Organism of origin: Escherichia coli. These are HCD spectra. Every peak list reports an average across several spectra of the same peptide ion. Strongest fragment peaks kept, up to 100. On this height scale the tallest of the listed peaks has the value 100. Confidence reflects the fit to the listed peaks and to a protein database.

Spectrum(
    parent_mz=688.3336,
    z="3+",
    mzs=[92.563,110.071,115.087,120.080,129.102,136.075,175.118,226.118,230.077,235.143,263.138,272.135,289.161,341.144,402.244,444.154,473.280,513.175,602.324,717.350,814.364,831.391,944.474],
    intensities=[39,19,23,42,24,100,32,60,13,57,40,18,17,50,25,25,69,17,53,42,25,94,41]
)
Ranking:
1. VYLNPQDCSVINDEALNR (99%)
Elemental formula: C87H139N25O31S | Calculated mass: 2061.9790 Da | Share of listed intensity explained: 82% | Cleavages seen: 9 of 17 | Species: Escherichia coli | Order taken from the database: V1-Y2, L3-V10
Labelled peaks: 175.12: y(1) +R | 289.16: y(2) +N | 402.24: y(3) +L | 473.28: y(4) +A | 602.32: y(5) +E | 717.35: y(6) +D | 831.39: y(7) +N | 944.47: y(8) +I | 263.14: b(2) +VY | 272.14: y(2)-NH3 | 814.36: y(7)-NH3 | 235.14: a(2) | 226.12: int PQ | 230.08: int ND | 341.14: int PQD | 444.15: int PQDC | 136.08: imm Y